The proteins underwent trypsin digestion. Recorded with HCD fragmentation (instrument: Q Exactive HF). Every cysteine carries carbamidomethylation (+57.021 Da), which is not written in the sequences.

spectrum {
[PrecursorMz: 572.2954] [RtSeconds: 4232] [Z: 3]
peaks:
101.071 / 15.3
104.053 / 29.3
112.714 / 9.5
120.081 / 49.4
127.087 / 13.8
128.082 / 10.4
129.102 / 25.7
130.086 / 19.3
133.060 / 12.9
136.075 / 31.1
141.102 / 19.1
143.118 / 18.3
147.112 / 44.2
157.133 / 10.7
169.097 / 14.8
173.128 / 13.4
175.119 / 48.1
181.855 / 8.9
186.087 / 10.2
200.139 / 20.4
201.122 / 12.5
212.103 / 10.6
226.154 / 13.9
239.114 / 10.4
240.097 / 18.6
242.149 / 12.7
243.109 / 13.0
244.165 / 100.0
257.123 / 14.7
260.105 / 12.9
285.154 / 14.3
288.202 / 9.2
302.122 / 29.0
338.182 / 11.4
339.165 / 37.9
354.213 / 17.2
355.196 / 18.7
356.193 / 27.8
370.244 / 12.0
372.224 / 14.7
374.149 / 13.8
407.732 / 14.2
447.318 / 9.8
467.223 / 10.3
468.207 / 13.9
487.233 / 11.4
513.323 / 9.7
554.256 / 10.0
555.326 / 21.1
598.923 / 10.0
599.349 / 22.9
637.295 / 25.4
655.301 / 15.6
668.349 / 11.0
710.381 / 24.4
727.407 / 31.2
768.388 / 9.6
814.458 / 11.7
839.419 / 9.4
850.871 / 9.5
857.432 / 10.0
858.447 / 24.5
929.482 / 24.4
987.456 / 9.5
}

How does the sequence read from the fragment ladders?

Neutral precursor mass: 1713.864 Da, from m/z 572.2954 at charge 3+.

The y series is read from the C-terminus and starts from water plus a proton (19.018):
y1 147.112: +128.094 = K
y2 244.165: +97.053 = P
y3 372.224: +128.059 = Q
y5 599.349: +227.125 = possibly A + R, or L/I + N, or Q + V
y6 727.407: +128.058 = Q
y7 858.447: +131.040 = M
y8 929.482: +71.035 = A
Last y ion to whole peptide (MH+): 785.39 = an open gap

b ions in order from the N-terminus, measured from a proton (1.007):
b2 257.123: +256.116 = a gap consistent with Q + Q
b3 356.193: +99.070 = V
b? 857.432: +501.239 = an open gap

Between the cleavages of b 356.193 and y 929.482, by the precursor mass: 430.20 = an open gap

These steps get as far as <gap 256.116>V<gap 430.20>AMQ<gap 227.125>QPK, leaving the gaps open.

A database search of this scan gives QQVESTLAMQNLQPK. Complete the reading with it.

QQ accounts for the 256.116 gap (calc. 256.117).
ESTL accounts for the 430.20 gap (calc. 430.206).
NL accounts for the 227.125 gap (calc. 227.127).
Total: 1713.872 Da calculated, 1713.864 Da from the precursor.

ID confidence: near certain
Assigned peaks: 244.17 -> y_2, 147.11 -> y_1, 339.17 -> b_3-NH3, 727.41 -> y_6, 104.05 -> imm(M), 356.19 -> b_3, 129.10 -> y_1-H2O, 858.45 -> y_7, 710.38 -> y_6-NH3, 929.48 -> y_8, 599.35 -> y_5, 130.09 -> y_1-NH3, 355.20 -> y_3-NH3, 240.10 -> b_2-NH3, 354.21 -> y_3-H2O, 655.30 -> b_6-H2O, 101.07 -> a_1, 257.12 -> b_2, 372.22 -> y_3, 226.15 -> y_2-H2O, 468.21 -> b_4-NH3, 374.15 -> int. MQN, 243.11 -> int. QN, 260.11 -> int. MQ, 242.15 -> int. LQ, 338.18 -> b_3-H2O, 487.23 -> int. MQNL, 239.11 -> b_2-H2O, 467.22 -> b_4-H2O, 554.26 -> b_5-H2O, 857.43 -> b_8, 768.39 -> b_7-H2O, 839.42 -> b_8-H2O